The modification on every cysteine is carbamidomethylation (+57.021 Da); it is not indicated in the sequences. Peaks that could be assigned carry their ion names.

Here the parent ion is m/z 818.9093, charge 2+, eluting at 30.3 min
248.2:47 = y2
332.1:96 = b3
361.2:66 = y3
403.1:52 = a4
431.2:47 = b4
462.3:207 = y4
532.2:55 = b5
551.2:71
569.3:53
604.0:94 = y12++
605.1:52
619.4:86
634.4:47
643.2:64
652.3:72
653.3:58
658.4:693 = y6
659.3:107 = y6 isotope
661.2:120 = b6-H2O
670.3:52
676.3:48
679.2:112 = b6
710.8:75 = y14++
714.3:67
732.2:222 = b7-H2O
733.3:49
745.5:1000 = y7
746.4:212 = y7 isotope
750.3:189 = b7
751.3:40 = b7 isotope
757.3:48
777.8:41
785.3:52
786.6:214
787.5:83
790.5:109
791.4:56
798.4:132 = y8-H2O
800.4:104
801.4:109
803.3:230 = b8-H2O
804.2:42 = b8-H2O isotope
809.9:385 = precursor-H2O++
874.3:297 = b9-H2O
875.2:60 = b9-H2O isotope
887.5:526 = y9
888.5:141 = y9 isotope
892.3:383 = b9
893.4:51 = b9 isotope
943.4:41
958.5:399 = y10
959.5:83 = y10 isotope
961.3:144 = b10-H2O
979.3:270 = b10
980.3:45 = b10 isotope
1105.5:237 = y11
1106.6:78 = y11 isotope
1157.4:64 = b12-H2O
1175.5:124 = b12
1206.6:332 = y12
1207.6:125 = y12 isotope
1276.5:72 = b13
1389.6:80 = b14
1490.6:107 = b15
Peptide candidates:
* SEDVTM(ox)AAASPVTLTK - 0.99
PTMs: oxidation on M6
Calculated monoisotopic mass: 1635.8026 Da
Matched intensity: 83%
Backbone bonds with an ion: 12 of 15
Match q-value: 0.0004
Stretches of unproven order: S1-E2, P11-V12

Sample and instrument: The sample: run type: standard; material: synthetic tryptic peptide pool. Fragment spectra were generated by CID and measured on Orbitrap Fusion ETD. Expect fragment mass errors of up to 0.5 m/z. These are synthetic peptides, not a digest.